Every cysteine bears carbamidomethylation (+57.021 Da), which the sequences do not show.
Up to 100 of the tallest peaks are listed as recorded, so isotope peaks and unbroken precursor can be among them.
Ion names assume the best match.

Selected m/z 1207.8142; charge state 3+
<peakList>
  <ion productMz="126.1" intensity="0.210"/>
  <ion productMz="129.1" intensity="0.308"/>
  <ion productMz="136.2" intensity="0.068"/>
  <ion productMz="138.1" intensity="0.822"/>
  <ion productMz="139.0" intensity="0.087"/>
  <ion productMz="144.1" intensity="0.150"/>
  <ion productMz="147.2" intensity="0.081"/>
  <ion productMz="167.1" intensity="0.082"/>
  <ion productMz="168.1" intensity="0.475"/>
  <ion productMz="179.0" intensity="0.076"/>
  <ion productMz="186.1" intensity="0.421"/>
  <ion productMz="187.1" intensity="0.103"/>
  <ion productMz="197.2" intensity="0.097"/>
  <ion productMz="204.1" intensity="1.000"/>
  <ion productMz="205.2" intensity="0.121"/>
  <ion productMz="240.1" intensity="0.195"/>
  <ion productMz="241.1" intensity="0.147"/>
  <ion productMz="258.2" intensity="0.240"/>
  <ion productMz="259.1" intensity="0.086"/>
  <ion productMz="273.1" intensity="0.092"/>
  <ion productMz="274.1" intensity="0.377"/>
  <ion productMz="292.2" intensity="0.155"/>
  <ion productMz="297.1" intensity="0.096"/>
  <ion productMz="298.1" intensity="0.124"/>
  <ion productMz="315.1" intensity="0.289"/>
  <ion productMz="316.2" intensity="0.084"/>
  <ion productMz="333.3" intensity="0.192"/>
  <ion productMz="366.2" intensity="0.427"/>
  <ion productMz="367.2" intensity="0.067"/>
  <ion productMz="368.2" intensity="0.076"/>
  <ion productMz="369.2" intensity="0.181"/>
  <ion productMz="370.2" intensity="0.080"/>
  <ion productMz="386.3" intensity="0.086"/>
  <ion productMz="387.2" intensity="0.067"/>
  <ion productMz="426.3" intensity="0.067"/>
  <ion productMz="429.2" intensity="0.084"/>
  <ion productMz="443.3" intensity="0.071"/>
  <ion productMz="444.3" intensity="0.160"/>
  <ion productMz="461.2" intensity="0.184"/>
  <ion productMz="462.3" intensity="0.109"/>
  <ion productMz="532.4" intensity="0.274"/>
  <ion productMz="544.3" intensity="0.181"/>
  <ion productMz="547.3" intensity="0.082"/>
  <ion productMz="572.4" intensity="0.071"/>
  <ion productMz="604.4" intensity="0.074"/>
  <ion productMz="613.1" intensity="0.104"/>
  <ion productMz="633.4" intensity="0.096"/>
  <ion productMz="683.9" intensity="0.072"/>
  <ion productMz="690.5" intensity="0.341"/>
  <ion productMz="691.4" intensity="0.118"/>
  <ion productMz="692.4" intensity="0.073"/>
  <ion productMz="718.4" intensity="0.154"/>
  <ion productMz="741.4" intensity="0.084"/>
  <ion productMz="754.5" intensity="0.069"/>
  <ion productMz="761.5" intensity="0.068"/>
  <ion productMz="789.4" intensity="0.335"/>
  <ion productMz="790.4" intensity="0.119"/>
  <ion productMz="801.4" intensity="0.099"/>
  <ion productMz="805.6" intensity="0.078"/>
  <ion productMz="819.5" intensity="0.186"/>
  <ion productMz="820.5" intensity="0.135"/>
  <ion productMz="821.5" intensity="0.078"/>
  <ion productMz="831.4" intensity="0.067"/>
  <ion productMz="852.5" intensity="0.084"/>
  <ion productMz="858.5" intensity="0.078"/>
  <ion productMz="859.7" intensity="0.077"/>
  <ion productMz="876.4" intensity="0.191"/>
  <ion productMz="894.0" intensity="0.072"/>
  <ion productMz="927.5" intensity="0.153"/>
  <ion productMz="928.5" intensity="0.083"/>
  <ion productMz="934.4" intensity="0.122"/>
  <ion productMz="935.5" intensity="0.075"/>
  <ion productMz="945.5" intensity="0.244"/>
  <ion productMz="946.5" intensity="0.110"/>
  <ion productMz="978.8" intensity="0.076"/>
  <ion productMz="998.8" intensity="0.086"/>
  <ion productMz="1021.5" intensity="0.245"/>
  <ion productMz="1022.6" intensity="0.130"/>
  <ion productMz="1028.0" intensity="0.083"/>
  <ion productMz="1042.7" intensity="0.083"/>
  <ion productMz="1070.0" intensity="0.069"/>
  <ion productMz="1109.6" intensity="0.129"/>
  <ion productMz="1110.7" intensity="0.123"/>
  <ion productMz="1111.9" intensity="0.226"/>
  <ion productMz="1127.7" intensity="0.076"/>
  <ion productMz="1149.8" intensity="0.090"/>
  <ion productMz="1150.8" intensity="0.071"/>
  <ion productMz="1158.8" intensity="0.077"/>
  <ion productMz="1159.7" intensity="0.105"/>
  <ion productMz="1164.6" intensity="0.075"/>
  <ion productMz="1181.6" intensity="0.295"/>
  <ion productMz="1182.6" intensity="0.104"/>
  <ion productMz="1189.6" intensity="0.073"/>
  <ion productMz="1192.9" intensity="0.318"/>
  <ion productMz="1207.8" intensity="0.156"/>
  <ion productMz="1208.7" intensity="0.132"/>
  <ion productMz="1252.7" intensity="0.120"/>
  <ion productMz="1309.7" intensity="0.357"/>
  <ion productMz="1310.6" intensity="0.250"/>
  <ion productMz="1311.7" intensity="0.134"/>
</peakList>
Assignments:
ion	m/z
y2	204.1
y13	1309.7
y7	690.5
b9	789.4
y11	1181.6
y5	532.4
y13 isotope	1310.6
y10	1021.5
b11-H3PO4	945.5
b2	258.2
y3	333.3
b10	876.4
y8	819.5
y4	461.2
b6	544.3
y4-NH3	444.3
b8	718.4
y10 isotope	1022.6
y9	934.4
y12	1252.7
b9 isotope	790.4
y7 isotope	691.4
b11-H3PO4 isotope	946.5
y11 isotope	1182.6
y6	633.4
y1	147.2
b10-H2O	858.5
y11-NH3	1164.6
y9 isotope	935.5
b13-H3PO4^2	572.4
y4-H2O	443.3
a9	761.5
Interpretation: KEGGGDSSASS(ph)PTEEEQEQGEIGACSDEGTAQEGK [75%]; else KEGGGDSSASSPT(ph)EEEQEQGEIGACSDEGTAQEGK [15%]
From protein: MARCKS-related protein (MARCKSL1, P49006)
Position in protein: 110-144
Observed mass: 3620.421 Da

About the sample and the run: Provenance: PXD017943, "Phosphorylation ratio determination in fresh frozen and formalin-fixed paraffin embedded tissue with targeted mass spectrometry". The sample is from Homo sapiens. Experimental condition: material: fresh frozen brain tissue; clinical group: normal brain. Instrument used: Orbitrap Fusion Lumos. Low-resolution MS/MS; allow 0.5 m/z on fragment masses.